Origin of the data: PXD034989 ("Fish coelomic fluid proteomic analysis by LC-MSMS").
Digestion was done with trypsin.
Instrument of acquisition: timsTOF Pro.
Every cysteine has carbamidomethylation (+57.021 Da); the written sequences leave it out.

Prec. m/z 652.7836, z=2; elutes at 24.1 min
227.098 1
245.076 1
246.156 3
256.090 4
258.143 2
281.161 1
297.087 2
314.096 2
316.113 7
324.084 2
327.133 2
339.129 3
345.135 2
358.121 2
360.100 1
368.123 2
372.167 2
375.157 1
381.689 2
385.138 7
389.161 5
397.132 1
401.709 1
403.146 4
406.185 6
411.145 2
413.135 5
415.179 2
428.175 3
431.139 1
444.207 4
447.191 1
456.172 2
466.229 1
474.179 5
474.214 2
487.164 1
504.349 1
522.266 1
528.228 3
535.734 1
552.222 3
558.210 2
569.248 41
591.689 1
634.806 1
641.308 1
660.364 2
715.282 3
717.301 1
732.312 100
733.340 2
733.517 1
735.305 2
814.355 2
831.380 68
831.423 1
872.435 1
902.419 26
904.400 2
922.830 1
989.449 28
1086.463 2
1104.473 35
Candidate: AEDSAVYYCAR - 0.99
Mods: only the fixed ones; Formula: C55H81N15O20S; Precursor mass error: +1.8 ppm; Matched intensity: 82%; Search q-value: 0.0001; Precursor neutral mass: 1303.553 Da; Order not shown by the fragments: A1-E2, A10-R11
Fragment assignments: y5 at 732.312 | y6 at 831.380 | y4 at 569.248 | y9 at 1104.473 | y8 at 989.449 | y7 at 902.419 | b4-H2O at 385.138 | b3 at 316.113 | y3 at 406.185 | y3-NH3 at 389.161 | b5 at 474.179 | b4 at 403.146 | y4-NH3 at 552.222 | y5-NH3 at 715.282 | y2 at 246.156 | y6-NH3 at 814.355 | internal-YY at 327.133 | b5-H2O at 456.172 | y9-H2O at 1086.463 | internal-SAV at 258.143 | internal-YYC at 487.164 | internal-ED at 245.076